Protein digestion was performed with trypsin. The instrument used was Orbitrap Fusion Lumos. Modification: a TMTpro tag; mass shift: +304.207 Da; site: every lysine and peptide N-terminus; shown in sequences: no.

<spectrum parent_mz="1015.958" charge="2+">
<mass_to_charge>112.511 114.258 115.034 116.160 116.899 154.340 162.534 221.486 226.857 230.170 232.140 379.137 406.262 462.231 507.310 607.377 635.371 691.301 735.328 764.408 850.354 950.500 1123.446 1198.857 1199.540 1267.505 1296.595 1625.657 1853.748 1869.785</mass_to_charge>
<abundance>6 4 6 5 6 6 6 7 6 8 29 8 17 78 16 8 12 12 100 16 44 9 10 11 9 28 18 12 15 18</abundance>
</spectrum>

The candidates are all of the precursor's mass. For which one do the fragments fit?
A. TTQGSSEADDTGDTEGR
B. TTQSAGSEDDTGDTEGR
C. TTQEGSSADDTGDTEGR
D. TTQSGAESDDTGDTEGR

It's C: TTQEGSSADDTGDTEGR.

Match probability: 99%
Annotation:
y2+ 232.140
y4+ 462.231
y7+ 735.328
y8+ 850.354
y11+ 1123.446
y13+ 1267.505
y16+ 1625.657
b1+ 406.262
b2+ 507.310
b3+ 635.371
b4+ 764.408
b10+ 1296.595
a3+ 607.377